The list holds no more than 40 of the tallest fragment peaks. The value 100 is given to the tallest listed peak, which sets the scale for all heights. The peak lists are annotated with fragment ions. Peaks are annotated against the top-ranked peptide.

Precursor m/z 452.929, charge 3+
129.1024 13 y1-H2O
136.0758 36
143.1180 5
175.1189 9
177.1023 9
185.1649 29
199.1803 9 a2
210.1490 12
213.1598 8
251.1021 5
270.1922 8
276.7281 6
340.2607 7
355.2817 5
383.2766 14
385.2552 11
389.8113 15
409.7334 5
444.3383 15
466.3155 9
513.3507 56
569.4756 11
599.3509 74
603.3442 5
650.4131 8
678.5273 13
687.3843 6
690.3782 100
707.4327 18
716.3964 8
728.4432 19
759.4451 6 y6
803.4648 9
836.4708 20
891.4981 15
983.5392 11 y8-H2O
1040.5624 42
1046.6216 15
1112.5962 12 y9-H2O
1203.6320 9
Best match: LIEEINQIKEK
Confidence: 0.60
Also possible: something else (0.40)
Precursor neutral mass: 1355.765 Da

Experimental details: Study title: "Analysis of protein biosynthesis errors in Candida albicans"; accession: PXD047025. Derived from Candida albicans. The study develops mass spectrometry and bioinformatics pipelines to detect low-level amino acid misincorporation across the Candida albicans proteome. It compares a wild-type strain with an engineered strain that misincorporates leucine at high levels at CUG codons. Each lysate was split into 8 gel fractions, and the fractions were reinjected using exclusion lists. Recorded for this sample: strain: T0; genotype: wild type; material: cells; medium: YPD; time: exponential phase (OD 1.0-1.5). Cleaved with trypsin. Spectrometer: Q Exactive.